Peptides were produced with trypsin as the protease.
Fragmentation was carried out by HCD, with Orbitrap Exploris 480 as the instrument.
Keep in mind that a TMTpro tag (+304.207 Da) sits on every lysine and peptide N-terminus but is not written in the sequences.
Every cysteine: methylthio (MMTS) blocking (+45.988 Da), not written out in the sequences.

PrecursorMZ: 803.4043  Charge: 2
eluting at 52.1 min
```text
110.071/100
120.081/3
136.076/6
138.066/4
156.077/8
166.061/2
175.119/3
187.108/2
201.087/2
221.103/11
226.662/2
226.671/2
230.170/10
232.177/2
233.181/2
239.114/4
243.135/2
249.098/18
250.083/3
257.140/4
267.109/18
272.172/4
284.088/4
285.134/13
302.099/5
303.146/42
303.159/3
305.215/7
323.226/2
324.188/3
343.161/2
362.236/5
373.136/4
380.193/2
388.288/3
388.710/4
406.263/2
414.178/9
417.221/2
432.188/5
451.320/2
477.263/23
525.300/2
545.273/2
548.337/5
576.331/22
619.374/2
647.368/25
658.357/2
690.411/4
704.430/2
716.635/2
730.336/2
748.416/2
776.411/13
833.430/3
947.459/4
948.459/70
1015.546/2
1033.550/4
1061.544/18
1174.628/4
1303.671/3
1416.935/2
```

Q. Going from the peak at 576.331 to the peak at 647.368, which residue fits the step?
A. Gap: 71.037 | Match: alanine (A) | Residue mass: 71.037

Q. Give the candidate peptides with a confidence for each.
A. {"GDVAEGDLIEHF": 0.99}

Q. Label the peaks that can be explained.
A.
* 303.15 = y2
* 432.19 = y3
* 545.27 = y4
* 658.36 = y5
* 362.24 = b1
* 477.26 = b2
* 576.33 = b3
* 647.37 = b4
* 776.41 = b5
* 833.43 = b6
* 948.46 = b7
* 1061.54 = b8
* 1174.63 = b9
* 1303.67 = b10
* 285.13 = y2-H2O
* 414.18 = y3-H2O
* 548.34 = a3
* 619.37 = a4
* 748.42 = a5
* 1033.55 = a8
* 201.09 = int AE
* 239.11 = int EH-CO
* 243.14 = int IE
* 249.10 = int EH-H2O
* 267.11 = int EH
* 284.09 = int EGD-H2O
* 302.10 = int EGD
* 373.14 = int AEGD
* 380.19 = int IEH
* 110.07 = immonium H
* 120.08 = immonium F
* 305.22 = intact tag

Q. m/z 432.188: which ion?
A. The annotation at m/z 432.188 is y3, which stands for the last 3 residues (EHF), charge 1+.

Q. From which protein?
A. Heterogeneous nuclear ribonucleoprotein A0 (HNRNPA0, Q13151), residues 107 to 118.